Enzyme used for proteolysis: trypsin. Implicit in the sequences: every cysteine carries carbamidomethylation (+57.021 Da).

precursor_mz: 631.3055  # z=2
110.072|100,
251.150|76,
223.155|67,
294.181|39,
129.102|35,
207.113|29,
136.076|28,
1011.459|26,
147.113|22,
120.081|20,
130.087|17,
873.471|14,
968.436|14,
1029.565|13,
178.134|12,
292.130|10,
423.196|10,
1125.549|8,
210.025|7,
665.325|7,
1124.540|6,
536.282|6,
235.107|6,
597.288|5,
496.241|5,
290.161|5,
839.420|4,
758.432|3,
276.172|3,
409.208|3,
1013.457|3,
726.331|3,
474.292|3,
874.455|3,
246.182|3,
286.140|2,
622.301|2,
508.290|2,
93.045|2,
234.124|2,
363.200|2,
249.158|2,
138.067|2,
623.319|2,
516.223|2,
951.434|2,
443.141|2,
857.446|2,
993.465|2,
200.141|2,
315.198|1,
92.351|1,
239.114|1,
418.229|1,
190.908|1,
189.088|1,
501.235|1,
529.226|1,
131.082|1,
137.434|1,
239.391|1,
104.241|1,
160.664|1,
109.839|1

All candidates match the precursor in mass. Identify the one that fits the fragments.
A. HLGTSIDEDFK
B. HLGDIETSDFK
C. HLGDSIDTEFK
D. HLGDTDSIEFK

The answer is B.

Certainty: high, 99%
Interpreted peaks: 110.072 [immonium H]; 251.150 [b2]; 223.155 [a2]; 294.181 [y2]; 129.102 [y1-18]; 1011.459 [y9]; 147.113 [y1]; 120.081 [immonium F]; 130.087 [y1-17]; 968.436 [b9]; 423.196 [b4]; 1125.549 [y10 13C]; 665.325 [b6]; 1124.540 [y10]; 536.282 [b5]; 597.288 [y5]; 496.241 [y4]; 290.161 [b3-18]; 839.420 [y7]; 276.172 [y2-18]; 409.208 [y3]; 726.331 [y6]; 286.140 [int(LGD)]; 622.301 [prec-18^2]; 508.290 [a5]; 189.088 [int(TS)]